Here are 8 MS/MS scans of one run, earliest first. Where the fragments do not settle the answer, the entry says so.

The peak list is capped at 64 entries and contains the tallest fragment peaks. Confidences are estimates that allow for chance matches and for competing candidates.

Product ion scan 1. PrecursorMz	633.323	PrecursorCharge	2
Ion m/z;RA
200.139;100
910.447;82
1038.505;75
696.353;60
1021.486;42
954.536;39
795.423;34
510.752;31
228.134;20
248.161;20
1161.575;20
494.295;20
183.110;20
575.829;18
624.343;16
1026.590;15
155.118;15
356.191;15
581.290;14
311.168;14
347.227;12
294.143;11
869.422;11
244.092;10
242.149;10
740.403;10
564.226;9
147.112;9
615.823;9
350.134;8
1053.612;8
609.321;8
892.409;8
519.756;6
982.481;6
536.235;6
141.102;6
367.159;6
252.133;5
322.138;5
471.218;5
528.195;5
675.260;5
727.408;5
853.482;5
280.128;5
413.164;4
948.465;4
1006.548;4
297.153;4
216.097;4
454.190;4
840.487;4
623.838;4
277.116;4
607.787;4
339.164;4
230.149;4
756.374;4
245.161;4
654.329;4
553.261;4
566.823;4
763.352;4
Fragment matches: 147.112 = y_1, 248.161 = y_2, 347.227 = y_3, 494.295 = y_4, 609.321 = y_5, 696.353 = y_6, 795.423 = y_7, 910.447 = y_8, 1038.505 = y_9, 519.756 = y_9²⁺, 228.134 = b_2, 356.191 = b_3, 471.218 = b_4, 230.149 = y_2-H2O, 1021.486 = y_9-NH3, 510.752 = y_9-H2O²⁺, 339.164 = b_3-NH3, 454.190 = b_4-NH3, 553.261 = b_5-NH3, 200.139 = a_2, 216.097 = int(QD-CO), 242.149 = int(LQ), 244.092 = int(QD), 350.134 = int(SDF)
What it could be:
- NLQDVSDFVTK [99%]
Chemical formula: C55H88N14O20
Cleavages seen: 9 of 10

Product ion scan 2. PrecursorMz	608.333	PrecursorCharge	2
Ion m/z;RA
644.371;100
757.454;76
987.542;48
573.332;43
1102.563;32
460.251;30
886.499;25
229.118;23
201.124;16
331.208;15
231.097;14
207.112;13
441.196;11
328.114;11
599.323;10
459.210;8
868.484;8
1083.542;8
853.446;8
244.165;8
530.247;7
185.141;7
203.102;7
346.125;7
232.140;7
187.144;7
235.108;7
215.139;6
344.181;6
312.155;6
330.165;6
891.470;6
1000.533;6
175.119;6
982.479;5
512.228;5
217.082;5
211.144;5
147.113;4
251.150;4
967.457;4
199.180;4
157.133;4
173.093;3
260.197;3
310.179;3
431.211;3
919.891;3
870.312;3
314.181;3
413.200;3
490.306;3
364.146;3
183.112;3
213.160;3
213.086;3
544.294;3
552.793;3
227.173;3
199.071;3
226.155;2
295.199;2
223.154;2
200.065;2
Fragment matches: 175.119 = y_1, 232.140 = y_2, 331.208 = y_3, 460.251 = y_4, 573.332 = y_5, 644.371 = y_6, 757.454 = y_7, 886.499 = y_8, 987.542 = y_9, 1102.563 = y_10, 229.118 = b_2, 330.165 = b_3, 459.210 = b_4, 314.181 = y_3-NH3, 868.484 = y_8-H2O, 312.155 = b_3-H2O, 441.196 = b_4-H2O, 201.124 = a_2, 431.211 = a_4, 599.323 = precursor-H2O²⁺, 199.071 = int(DT-H2O), 203.102 = int(TE-CO), 213.086 = int(TE-H2O), 217.082 = int(DT), 231.097 = int(TE), 328.114 = int(DTE-H2O), 344.181 = int(TEL), 346.125 = int(DTE)
What it could be:
- IDTELALEVGR [99%]
Chemical formula: C52H90N14O19
Cleavages seen: 10 of 10

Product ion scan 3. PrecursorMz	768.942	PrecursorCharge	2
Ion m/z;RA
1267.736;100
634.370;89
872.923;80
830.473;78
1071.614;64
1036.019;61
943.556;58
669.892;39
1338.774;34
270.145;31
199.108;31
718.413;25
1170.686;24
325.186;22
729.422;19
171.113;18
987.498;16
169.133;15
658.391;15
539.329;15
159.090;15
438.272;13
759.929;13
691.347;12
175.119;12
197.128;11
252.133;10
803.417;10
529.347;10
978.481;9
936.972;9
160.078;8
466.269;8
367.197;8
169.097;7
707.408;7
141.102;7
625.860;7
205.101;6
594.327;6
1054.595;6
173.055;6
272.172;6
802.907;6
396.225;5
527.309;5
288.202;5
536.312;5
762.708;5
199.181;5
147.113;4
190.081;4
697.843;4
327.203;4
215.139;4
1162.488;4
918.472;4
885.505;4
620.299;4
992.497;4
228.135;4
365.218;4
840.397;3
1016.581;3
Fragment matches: 175.119 = y_1, 288.202 = y_2, 529.347 = y_4, 658.391 = y_5, 729.422 = y_6, 830.473 = y_7, 943.556 = y_8, 1071.614 = y_9, 536.312 = y_9²⁺, 1170.686 = y_10, 1267.736 = y_11, 634.370 = y_11²⁺, 1338.774 = y_12, 669.892 = y_12²⁺, 718.413 = y_13²⁺, 199.108 = b_2, 270.145 = b_3, 367.197 = b_4, 466.269 = b_5, 594.327 = b_6, 707.408 = b_7, 1054.595 = y_9-NH3, 527.309 = y_9-H2O²⁺, 625.860 = y_11-NH3²⁺, 252.133 = b_3-H2O, 171.113 = a_2, 438.272 = a_5, 759.929 = precursor-H2O²⁺, 141.102 = int(PA-CO), 169.097 = int(PA), 169.133 = int(PV-CO), 197.128 = int(PV), 215.139 = int(IT), 228.135 = int(VQ), 325.186 = int(PVQ), 365.218 = int(PAPV), 396.225 = int(APVQ)
What it could be:
- TPAPVQITAEQILR [99%]
Chemical formula: C68H117N19O21
Cleavages seen: 12 of 13

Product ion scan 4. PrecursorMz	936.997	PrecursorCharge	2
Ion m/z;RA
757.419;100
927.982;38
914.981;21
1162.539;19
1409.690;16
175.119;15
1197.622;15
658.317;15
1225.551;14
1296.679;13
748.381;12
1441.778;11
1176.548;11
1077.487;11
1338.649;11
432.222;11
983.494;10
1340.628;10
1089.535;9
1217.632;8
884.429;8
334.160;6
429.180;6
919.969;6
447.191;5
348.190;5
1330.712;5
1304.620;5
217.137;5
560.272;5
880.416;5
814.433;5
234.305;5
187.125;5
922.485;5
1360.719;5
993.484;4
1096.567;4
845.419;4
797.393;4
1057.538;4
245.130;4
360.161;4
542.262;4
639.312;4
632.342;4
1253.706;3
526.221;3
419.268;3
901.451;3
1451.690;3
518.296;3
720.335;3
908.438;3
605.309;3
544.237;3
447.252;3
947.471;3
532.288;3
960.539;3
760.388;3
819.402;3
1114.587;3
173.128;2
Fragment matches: 175.119 = y_1, 432.222 = y_3, 658.317 = y_5, 901.451 = y_7, 757.419 = y_13²⁺, 245.130 = b_2, 360.161 = b_3, 447.191 = b_4, 560.272 = b_5, 760.388 = b_7, 1441.778 = b_13, 544.237 = y_4-NH3, 797.393 = y_6-NH3, 884.429 = y_7-NH3, 983.494 = y_8-NH3, 1096.567 = y_9-NH3, 1197.622 = y_10-NH3, 1296.679 = y_11-NH3, 429.180 = b_4-H2O, 542.262 = b_5-H2O, 217.137 = a_2, 927.982 = precursor-H2O²⁺
What it could be:
- MLDSIVTLVSRPEQER [99%]
Chemical formula: C79H137N23O27S
Cleavages seen: 9 of 15

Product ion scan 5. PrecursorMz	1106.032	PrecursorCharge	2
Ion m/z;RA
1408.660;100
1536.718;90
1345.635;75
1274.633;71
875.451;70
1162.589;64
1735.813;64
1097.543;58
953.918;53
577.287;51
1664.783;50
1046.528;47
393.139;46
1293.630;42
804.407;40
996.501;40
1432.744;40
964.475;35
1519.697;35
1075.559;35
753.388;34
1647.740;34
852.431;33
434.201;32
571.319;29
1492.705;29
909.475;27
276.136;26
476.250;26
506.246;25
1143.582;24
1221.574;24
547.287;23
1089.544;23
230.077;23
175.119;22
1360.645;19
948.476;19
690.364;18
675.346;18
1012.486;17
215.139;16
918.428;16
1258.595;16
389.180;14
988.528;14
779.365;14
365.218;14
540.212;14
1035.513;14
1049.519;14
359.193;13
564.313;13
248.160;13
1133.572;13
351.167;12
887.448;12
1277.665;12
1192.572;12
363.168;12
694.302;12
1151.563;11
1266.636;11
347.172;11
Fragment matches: 248.160 = y_2, 506.246 = y_4, 577.287 = y_5, 690.364 = y_6, 804.407 = y_7, 875.451 = y_8, 988.528 = y_9, 1075.559 = y_10, 1162.589 = y_11, 1293.630 = y_12, 1408.660 = y_13, 1536.718 = y_14, 1664.783 = y_15, 1735.813 = y_16, 476.250 = b_4, 547.287 = b_5, 675.346 = b_6, 918.428 = b_8, 359.193 = y_3-H2O, 1519.697 = y_14-NH3, 1647.740 = y_15-NH3, 276.136 = int(FQ), 347.172 = int(FQA), 363.168 = int(SFQ), 434.201 = int(SFQA)
What it could be:
- ISFQAQQDMSSIANLAEETK [99%]
Chemical formula: C93H151N25O35S
Cleavages seen: 14 of 19

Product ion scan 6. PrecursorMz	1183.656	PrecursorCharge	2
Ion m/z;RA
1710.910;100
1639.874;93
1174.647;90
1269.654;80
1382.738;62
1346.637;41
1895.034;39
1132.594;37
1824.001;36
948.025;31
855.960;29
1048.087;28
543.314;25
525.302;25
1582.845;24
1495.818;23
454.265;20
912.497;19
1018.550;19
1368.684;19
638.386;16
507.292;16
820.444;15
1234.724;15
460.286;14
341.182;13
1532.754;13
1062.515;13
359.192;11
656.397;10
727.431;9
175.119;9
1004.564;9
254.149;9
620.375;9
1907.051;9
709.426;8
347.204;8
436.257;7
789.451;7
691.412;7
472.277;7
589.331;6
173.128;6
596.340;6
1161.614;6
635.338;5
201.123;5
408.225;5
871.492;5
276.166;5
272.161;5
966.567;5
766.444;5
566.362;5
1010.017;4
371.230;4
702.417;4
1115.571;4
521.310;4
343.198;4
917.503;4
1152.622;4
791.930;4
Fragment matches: 175.119 = y_1, 276.166 = y_2, 347.204 = y_3, 460.286 = y_4, 589.331 = y_5, 702.417 = y_6, 789.451 = y_7, 917.503 = y_8, 1018.550 = y_9, 1132.594 = y_10, 1269.654 = y_11, 635.338 = y_11²⁺, 1382.738 = y_12, 1495.818 = y_13, 1582.845 = y_14, 791.930 = y_14²⁺, 1639.874 = y_15, 820.444 = y_15²⁺, 1710.910 = y_16, 855.960 = y_16²⁺, 1824.001 = y_17, 912.497 = y_17²⁺, 1895.034 = y_18, 948.025 = y_18²⁺, 1004.564 = y_19²⁺, 1048.087 = y_20²⁺, 272.161 = b_3, 359.192 = b_4, 472.277 = b_5, 543.314 = b_6, 656.397 = b_7, 727.431 = b_8, 871.492 = b_10, 1234.724 = b_13, 1115.571 = y_10-NH3, 254.149 = b_3-H2O, 341.182 = b_4-H2O, 454.265 = b_5-H2O, 525.302 = b_6-H2O, 638.386 = b_7-H2O, 709.426 = b_8-H2O, 766.444 = b_9-H2O, 966.567 = b_11-H2O, 1174.647 = precursor-H2O²⁺, 173.128 = int(TV-CO), 201.123 = int(TV), 371.230 = int(VSIA)
What it could be:
- ATVSIAIAGSIIHNTQSLELATR [99%]
Chemical formula: C102H176N30O34
Cleavages seen: 20 of 22

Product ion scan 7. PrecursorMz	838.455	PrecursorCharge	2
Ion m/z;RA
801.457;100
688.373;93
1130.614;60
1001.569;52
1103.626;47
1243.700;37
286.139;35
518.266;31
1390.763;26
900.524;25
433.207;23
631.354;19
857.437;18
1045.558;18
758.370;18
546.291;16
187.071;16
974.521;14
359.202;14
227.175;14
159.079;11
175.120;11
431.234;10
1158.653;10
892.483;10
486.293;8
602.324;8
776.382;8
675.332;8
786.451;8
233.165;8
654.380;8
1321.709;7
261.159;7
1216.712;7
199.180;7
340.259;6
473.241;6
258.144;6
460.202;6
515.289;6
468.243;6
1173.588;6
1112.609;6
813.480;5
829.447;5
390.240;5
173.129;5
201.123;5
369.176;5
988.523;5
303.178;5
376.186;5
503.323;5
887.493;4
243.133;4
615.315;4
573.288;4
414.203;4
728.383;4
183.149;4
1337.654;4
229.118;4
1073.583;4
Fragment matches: 175.120 = y_1, 303.178 = y_2, 431.234 = y_3, 518.266 = y_4, 631.354 = y_5, 688.373 = y_6, 801.457 = y_7, 900.524 = y_8, 1001.569 = y_9, 1130.614 = y_10, 1243.700 = y_11, 1390.763 = y_12, 187.071 = b_2, 286.139 = b_3, 433.207 = b_4, 546.291 = b_5, 675.332 = b_6, 776.382 = b_7, 988.523 = b_9, 1045.558 = b_10, 1158.653 = b_11, 414.203 = y_3-NH3, 1112.609 = y_10-H2O, 758.370 = b_7-H2O, 857.437 = b_8-H2O, 159.079 = a_2, 258.144 = a_3, 829.447 = precursor-H2O²⁺, 173.129 = int(TV-CO), 201.123 = int(TV), 233.165 = int(FL-CO), 243.133 = int(LE), 261.159 = int(FL)
What it could be:
- DAVFLETVIGLSQQR [99%]
Chemical formula: C74H122N20O24
Cleavages seen: 13 of 14

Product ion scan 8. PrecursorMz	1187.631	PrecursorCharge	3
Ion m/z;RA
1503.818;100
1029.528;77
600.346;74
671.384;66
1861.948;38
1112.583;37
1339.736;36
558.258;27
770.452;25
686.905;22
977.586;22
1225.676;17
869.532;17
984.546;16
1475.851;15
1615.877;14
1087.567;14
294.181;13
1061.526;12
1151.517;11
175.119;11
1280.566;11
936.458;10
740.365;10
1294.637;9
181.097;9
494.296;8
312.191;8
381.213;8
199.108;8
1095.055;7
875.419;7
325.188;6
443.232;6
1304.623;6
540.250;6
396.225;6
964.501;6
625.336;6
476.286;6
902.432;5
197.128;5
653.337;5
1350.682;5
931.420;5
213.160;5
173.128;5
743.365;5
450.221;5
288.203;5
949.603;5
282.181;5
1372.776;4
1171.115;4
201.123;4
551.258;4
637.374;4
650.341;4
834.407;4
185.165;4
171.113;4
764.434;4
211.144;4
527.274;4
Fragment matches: 450.221 = y_4, 650.341 = y_6, 936.458 = y_9, 1294.637 = y_12, 1029.528 = y_19²⁺, 1095.055 = y_20²⁺, 171.113 = b_2, 977.586 = b_10, 686.905 = b_14²⁺, 1503.818 = b_15, 1475.851 = a_15, 325.188 = int(PVQ), 396.225 = int(PVQA)
What it could be:
- GLLVRPQGGVPVQAMPPLSQLQNMINTATVSSEK [60%]

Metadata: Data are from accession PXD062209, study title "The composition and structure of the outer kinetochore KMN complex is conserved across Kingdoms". The sample was sourced from Arabidopsis thaliana. Affinity purification coupled to mass spectrometry in Arabidopsis cell suspension cultures was used to define the composition of the outer kinetochore KMN complex in plants. DSN1, CSM1 (N- and C-terminal GSrhino fusions) and KNL1 (N-terminal fusion) served as baits, each purified in triplicate. Interactors were filtered against a large control AP-MS dataset of non-related baits. Arabidopsis cell cultures expressing GSrhino-tagged baits; GSrhino affinity pull-down, on-bead tryptic digestion; LC-MS/MS on Q Exactive; NSAF-based filtering against a control AP-MS dataset. Experimental condition: material: cell suspension culture; extract: GSrhino affinity purification, on-bead digest. Enzymatic digestion was performed using trypsin. The measurements were made on Q Exactive.